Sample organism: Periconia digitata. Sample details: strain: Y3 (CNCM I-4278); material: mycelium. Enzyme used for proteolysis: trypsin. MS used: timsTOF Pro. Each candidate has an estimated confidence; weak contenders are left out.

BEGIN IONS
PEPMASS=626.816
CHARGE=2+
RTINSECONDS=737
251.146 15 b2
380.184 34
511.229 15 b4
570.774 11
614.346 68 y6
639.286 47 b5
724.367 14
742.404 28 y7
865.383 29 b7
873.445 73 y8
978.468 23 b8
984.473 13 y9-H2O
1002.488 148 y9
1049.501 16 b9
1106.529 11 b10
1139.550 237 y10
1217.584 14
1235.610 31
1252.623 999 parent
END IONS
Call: IHEMQPELAGK
Probability: 0.99
PTMs: none
Molecular formula: C54H89N15O17S
Explained intensity: 94%
Bonds covered: 9 of 10
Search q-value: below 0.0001